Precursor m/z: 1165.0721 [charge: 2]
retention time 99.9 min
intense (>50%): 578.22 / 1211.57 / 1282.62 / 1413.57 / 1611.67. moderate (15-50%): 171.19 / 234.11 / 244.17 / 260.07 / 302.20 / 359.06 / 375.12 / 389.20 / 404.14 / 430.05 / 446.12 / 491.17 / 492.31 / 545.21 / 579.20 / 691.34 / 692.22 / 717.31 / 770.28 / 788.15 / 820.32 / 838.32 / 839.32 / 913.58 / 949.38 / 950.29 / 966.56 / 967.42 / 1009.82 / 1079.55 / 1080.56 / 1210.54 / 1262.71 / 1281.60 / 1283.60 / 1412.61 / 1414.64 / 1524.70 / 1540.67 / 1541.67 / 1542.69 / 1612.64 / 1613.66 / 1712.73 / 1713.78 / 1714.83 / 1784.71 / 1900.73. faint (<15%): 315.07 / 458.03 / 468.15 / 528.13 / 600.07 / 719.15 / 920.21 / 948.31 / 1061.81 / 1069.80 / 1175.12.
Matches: {"VAMQDATAQMAMLQFISSGLSK with an M+1 precursor": "more likely than not", "VAMQDATAQMAMLQ(deam)FISSGLSK": "less likely", "VAMQDATAQ(deam)MAMLQFISSGLSK": "less likely"}
From protein: Aconitate hydratase, mitochondrial (ACO2, Q99798)
Residues: 96-117
Protein's organism: Homo sapiens
Measured neutral mass: 2328.130 Da (M+1 peak)
Fragment matches for the first candidate: 234.11 is y2 | 404.14 is y4 | 491.17 is y5 | 578.22 is y6 | 691.34 is y7 | 838.32 is y8 | 966.56 is y9 | 1079.55 is y10 | 1210.54 is y11 | 1281.60 is y12 | 1412.61 is y13 | 1540.67 is y14 | 1611.67 is y15 | 1712.73 is y16 | 171.19 is b2 | 302.20 is b3 | 430.05 is b4 | 545.21 is b5 | 717.31 is b7 | 788.15 is b8 | 820.32 is y8-H2O | 949.38 is y9-NH3 | 528.13 is b5-NH3 | 770.28 is b8-H2O | 579.20 is y6+i | 839.32 is y8+i | 950.29 is y9-NH3+i | 1080.56 is y10+i | 1612.64 is y15+i | 1713.78 is y16+i

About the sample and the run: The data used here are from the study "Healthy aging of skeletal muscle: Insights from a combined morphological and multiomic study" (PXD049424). The sample originates from Homo sapiens. The sample: material: skeletal muscle biopsy; clinical group: healthy (no neuromuscular disorder); extract: whole tissue protein lysate, tryptic digest. The proteins underwent trypsin digestion. The instrument in this experiment was Orbitrap Fusion Lumos; ions were fragmented by HCD. The fragment scans are low resolution (about ±0.5 m/z).